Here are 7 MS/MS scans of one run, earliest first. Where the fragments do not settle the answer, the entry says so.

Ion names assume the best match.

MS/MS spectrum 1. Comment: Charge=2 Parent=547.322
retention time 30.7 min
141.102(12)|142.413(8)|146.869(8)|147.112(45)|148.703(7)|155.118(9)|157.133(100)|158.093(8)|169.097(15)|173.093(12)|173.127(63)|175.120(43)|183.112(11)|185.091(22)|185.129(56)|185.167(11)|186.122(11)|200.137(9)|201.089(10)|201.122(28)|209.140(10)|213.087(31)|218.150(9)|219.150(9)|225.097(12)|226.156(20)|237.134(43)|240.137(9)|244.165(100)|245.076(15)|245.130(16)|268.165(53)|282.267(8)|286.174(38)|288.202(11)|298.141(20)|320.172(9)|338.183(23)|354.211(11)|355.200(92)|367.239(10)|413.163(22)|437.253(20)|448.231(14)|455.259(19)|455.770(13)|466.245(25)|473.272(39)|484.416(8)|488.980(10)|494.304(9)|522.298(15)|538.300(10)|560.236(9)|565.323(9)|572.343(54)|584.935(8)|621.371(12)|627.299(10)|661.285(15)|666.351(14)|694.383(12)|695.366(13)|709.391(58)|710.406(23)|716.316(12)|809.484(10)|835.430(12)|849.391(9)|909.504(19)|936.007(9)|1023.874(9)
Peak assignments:
y1: 147.11
y2: 244.17
y4: 473.27
y5: 572.34
y6: 709.39
y6(2+): 355.20
y8: 909.50
y8(2+): 455.26
b2: 185.13
b3: 286.17
b5: 522.30
b6: 621.37
y2-H2O: 226.16
y3-H2O: 354.21
b3-H2O: 268.17
b4-H2O: 367.24
a2: 157.13
a5: 494.30
TV-CO internal: 173.13
TV-H2O internal: 183.11
TV internal: 201.12
VH-CO internal: 209.14
VH internal: 237.13
TVH-H2O internal: 320.17
TVH internal: 338.18
Candidates:
* ALTVHVTQPK - 99%
Modified residues: none; Monoisotopic mass: 1092.6291 Da; Protein match: Prosaposin (PSAP, P07602); Location: 395-404; Organism: Homo sapiens

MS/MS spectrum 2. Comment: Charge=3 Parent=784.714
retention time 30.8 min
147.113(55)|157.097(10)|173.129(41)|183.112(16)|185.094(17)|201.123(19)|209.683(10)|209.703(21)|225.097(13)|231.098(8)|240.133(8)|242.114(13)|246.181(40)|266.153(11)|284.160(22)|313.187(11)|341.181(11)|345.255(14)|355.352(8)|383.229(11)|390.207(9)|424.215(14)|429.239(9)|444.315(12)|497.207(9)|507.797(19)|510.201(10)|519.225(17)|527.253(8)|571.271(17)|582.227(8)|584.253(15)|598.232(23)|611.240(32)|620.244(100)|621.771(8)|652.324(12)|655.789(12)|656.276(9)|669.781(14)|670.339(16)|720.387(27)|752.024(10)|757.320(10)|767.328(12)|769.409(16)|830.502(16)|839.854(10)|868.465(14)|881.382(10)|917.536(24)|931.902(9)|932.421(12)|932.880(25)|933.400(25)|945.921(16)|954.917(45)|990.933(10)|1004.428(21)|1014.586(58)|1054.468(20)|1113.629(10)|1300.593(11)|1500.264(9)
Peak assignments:
y1: 147.11
y2: 246.18
y3: 345.26
y3(2+): 173.13
y4: 444.32
y8: 830.50
y9: 917.54
y10: 1014.59
y10(2+): 507.80
y11: 1113.63
b2: 201.12
b10(2+): 519.23
b12(2+): 620.24
b13(2+): 669.78
b17(2+): 839.85
b19(2+): 954.92
b20(2+): 1004.43
y18-NH3(2+): 932.42
b2-H2O: 183.11
b3-H2O: 284.16
b4-H2O: 383.23
b8-H2O(2+): 390.21
b10-H2O(2+): 510.20
b12-H2O(2+): 611.24
b18-H2O(2+): 881.38
b19-H2O(2+): 945.92
GV internal: 157.10
PS internal: 185.09
SH internal: 225.10
TE internal: 231.10
PSG internal: 242.11
VPSG internal: 341.18
PSGVTE internal: 571.27
Candidates:
* VTTVASHTSDSDVPSGVTEVVVK + a calcium ion in place of two protons (+37.947 Da) (site open) - 90%
Protein match: Clusterin (CLU, P10909); Location: 386-408; Organism: Homo sapiens

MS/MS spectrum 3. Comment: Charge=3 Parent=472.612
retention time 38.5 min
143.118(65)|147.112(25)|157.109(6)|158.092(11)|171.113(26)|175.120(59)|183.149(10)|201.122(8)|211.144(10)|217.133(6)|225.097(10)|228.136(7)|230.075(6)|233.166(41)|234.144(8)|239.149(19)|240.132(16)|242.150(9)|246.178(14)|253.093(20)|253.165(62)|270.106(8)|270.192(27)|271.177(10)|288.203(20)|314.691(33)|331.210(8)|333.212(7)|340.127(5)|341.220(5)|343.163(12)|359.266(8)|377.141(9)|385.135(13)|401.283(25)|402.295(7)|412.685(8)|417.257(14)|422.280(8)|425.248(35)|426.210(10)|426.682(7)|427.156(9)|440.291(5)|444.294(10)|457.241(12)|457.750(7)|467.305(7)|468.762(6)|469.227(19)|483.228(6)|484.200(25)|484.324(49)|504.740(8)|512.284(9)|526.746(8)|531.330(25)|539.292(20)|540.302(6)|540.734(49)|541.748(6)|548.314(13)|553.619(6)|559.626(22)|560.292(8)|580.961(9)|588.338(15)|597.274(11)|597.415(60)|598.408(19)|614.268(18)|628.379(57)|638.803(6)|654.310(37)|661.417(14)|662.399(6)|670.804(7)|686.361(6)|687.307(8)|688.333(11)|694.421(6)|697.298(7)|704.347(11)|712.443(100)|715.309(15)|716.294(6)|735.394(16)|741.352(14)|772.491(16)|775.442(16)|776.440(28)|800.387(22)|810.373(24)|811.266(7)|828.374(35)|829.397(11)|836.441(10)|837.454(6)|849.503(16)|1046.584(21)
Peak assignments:
y1: 147.11
y2: 246.18
y3: 359.27
y5: 588.34
y6: 735.39
y7: 836.44
y9: 1046.58
b2: 242.15
b4: 467.31
b6(2+): 341.22
Candidates:
* LQKPLTFNDLVK - 85%
Modified residues: none; Monoisotopic mass: 1414.8184 Da; Protein match: Transmembrane protease serine 2 (TMPRSS2, O15393); Location: 351-362; Organism: Homo sapiens

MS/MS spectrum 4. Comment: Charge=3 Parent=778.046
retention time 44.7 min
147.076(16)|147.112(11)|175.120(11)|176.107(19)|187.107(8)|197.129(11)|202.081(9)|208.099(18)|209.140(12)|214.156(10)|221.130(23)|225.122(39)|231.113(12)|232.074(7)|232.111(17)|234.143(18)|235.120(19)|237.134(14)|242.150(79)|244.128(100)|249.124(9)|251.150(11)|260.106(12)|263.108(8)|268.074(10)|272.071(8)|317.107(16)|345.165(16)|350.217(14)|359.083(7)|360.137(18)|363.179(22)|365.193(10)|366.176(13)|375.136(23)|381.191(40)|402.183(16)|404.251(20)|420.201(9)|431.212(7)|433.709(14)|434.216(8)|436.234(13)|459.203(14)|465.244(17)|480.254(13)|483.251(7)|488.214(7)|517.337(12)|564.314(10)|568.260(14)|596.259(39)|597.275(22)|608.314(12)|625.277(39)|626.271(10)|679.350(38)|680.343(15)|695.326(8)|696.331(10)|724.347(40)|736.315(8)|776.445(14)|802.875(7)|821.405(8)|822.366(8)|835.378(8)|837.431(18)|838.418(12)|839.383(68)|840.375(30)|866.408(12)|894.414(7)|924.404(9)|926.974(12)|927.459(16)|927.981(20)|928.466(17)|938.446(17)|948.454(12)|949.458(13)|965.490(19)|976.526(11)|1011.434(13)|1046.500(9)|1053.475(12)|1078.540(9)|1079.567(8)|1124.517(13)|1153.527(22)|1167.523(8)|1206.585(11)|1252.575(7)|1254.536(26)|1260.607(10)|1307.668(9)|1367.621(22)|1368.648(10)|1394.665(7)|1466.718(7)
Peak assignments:
y1: 147.08
y2: 244.13
y3: 381.19
y4: 480.25
y5: 608.31
y6: 679.35
y7: 839.38
y7(2+): 420.20
y8: 938.45
y9: 1053.48
y10: 1167.52
y11: 1254.54
y12: 1367.62
y13: 1466.72
b2: 242.15
b3: 402.18
b7: 866.41
b7(2+): 433.71
b8: 965.49
b8(2+): 483.25
b12: 1394.67
y3-H2O: 363.18
y7-NH3: 822.37
b2-NH3: 225.12
b8-NH3: 948.45
a2: 214.16
a7: 838.42
SND internal: 317.11
LHV internal: 350.22
QVH internal: 365.19
DLH internal: 366.18
VC(cam)AQ internal: 459.20
VDLH internal: 465.24
C(cam)VDL internal: 488.21
b8-NH3 13C: 949.46
Candidates:
* LQC(cam)VDLHVISNDVC(cam)AQVHPQ - 99%
Modified residues: carbamidomethylation on C3 and carbamidomethylation on C14; Monoisotopic mass: 2331.1100 Da; Protein match: Prostate-specific antigen (KLK3, P07288); Location: 171-190; Organism: Homo sapiens

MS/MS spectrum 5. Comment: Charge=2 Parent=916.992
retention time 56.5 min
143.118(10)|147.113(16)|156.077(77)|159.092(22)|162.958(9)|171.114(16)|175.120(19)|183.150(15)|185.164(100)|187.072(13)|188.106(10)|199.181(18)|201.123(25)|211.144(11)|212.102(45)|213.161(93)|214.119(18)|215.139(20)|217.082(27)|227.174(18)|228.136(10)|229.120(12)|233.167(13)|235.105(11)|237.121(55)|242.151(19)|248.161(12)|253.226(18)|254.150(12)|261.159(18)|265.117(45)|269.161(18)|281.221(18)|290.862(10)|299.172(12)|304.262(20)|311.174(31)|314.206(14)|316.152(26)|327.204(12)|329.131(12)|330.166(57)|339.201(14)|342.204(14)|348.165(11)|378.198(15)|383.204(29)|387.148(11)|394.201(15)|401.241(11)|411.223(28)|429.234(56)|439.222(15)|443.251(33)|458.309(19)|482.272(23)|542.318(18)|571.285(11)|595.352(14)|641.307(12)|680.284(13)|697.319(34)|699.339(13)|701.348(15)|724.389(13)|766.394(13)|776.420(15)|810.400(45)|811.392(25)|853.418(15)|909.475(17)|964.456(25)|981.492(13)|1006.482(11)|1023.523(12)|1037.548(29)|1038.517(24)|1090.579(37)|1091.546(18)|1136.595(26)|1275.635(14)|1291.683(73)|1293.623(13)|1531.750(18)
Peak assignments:
y1: 156.08
y2: 269.16
y3: 383.20
y4: 482.27
y5: 595.35
y6: 724.39
y8: 981.49
y11: 1291.68
b2: 213.16
b3: 314.21
b4: 429.23
b5: 542.32
b4-H2O: 411.22
a2: 185.16
a4: 401.24
PNV internal: 311.17
VTD internal: 316.15
IVN internal: 327.20
TDL internal: 330.17
EIV internal: 342.20
QEE internal: 387.15
PNVQEE internal: 697.32
Candidates:
* LVTDLPNVQEEIVNIH - 99%
Modified residues: none; Monoisotopic mass: 1831.9680 Da; Protein match: Cysteine-rich secretory protein 1 (CRISP1, P54107); Location: 33-48; Organism: Homo sapiens

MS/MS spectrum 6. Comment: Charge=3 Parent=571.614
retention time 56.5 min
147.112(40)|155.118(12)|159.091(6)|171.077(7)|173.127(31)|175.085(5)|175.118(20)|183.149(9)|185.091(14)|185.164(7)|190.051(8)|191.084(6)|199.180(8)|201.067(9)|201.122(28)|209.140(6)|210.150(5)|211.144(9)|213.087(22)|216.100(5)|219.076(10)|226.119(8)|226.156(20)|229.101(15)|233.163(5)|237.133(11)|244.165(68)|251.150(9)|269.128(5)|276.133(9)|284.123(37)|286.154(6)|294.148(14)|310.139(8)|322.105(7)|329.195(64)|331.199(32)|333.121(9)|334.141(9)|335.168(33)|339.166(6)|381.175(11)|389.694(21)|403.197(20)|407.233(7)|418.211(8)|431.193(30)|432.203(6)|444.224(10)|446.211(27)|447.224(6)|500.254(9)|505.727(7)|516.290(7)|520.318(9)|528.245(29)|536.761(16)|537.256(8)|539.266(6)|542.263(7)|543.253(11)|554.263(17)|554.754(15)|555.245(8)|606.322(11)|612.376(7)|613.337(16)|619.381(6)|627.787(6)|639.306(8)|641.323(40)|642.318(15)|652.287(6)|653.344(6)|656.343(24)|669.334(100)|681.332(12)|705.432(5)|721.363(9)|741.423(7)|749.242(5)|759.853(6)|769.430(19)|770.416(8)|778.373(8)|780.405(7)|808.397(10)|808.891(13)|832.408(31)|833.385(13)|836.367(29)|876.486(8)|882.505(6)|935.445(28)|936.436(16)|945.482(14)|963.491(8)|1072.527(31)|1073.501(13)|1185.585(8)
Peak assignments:
y1: 147.11
y2: 244.17
y3: 331.20
y5: 606.32
y6: 721.36
y7: 836.37
y8: 935.45
y9: 1072.53
y9(2+): 536.76
y10: 1185.59
y13(2+): 759.85
y14(2+): 808.40
b3: 310.14
b4: 381.18
b5: 528.25
b6: 641.32
b7: 778.37
b7(2+): 389.69
b10(2+): 554.26
b11(2+): 627.79
y2-H2O: 226.16
a6: 613.34
PDA internal: 284.12
DAF internal: 334.14
PDAF internal: 431.19
DAFI internal: 447.22
PDAFIH internal: 681.33
Candidates:
* PPDAFIHVDDFQSPK - 99%
Modified residues: none; Monoisotopic mass: 1711.8206 Da

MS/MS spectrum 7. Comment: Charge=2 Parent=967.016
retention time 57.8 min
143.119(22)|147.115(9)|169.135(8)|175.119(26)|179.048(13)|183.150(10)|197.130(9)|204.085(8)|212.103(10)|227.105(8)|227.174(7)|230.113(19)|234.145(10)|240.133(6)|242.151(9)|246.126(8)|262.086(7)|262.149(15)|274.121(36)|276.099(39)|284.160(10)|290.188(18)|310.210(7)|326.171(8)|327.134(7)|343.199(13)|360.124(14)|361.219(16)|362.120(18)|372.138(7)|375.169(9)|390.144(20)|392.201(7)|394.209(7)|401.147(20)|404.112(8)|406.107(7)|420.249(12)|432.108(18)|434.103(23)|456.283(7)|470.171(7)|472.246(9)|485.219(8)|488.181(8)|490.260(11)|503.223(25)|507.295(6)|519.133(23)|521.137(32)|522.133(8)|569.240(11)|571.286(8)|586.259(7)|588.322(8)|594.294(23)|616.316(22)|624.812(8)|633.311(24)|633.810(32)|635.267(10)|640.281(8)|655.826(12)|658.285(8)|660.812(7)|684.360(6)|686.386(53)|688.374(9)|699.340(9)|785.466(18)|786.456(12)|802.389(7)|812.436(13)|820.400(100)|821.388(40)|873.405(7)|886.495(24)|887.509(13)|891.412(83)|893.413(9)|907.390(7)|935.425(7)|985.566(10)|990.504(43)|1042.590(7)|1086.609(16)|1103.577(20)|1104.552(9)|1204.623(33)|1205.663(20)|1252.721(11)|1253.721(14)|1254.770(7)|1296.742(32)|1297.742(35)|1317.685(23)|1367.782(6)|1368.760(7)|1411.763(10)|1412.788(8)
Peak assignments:
y1: 147.12
y2: 234.15
y4: 420.25
y5: 594.29
y7: 820.40
y8: 891.41
y9: 990.50
y10: 1103.58
y11: 1204.62
y12: 1317.69
b2: 274.12
b3: 375.17
b4: 503.22
b5: 616.32
b9: 1042.59
y7-H2O: 802.39
y8-H2O: 873.41
y13-H2O: 1412.79
b4-H2O: 485.22
b7-H2O: 812.44
a2: 246.13
TQL internal: 343.20
C(cam)TQ internal: 390.14
PEC(pam) internal: 401.15
TQLL internal: 456.28
PEC(pam)S internal: 488.18
Candidates:
* IC(cam)TQLLTLVAPEC(pam)SVSK - 75%

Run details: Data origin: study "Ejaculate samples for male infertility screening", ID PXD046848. The sample analysed here came from Homo sapiens. The study compares the proteome of whole ejaculate with the proteomes of seminal plasma and spermatozoa separated from the same ejaculate. The aim is to judge whether ejaculate can serve as a simple specimen for protein markers of male fertility. Semen came from three healthy normozoospermic fertile donors; each fraction was measured by label-free shotgun proteomics with technical replicate injections. Conditions of this sample: material: seminal plasma; clinical group: healthy normozoospermic fertile. enzyme=trypsin. Measurements were performed with Q Exactive HF as the instrument.